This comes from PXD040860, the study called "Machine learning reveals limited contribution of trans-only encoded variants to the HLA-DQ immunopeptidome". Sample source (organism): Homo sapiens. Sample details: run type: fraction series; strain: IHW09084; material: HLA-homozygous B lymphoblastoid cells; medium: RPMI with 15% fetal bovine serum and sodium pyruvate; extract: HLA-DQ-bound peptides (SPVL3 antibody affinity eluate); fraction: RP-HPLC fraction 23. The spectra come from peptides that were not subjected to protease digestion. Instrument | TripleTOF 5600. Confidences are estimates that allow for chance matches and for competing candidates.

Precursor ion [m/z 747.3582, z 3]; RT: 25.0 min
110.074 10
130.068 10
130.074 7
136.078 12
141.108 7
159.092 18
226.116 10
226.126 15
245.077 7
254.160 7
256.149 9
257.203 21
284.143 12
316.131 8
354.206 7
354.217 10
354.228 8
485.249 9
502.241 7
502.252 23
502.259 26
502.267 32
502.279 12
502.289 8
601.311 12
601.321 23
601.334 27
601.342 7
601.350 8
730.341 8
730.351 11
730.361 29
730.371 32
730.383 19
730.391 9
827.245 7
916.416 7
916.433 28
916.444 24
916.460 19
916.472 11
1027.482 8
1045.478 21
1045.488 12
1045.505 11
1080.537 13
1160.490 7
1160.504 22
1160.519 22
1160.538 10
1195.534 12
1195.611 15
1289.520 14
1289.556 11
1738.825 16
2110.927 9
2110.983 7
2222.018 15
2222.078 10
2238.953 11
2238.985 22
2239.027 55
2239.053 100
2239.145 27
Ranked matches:
- KPQKPWWEDEWEVPRET (0.99)
Modifications: none
Elemental formula: C104H146N26O30
Theoretical neutral mass: 2239.0698 Da
Precursor mass error: -7.6 ppm
Intensity explained: 21%
Species: Homo sapiens
Fragment matches:
y4+ 502.259
y5+ +V 601.334
y6+ +E 730.371
y7+ +W 916.460
y8+ +E 1045.488
y9+ +D 1160.519
y10+ +E 1289.556
b3+ +KPQ 354.217
b9+ 1195.611
b13+ 1738.825
y8-H2O+ 1027.482
imm(W) 159.092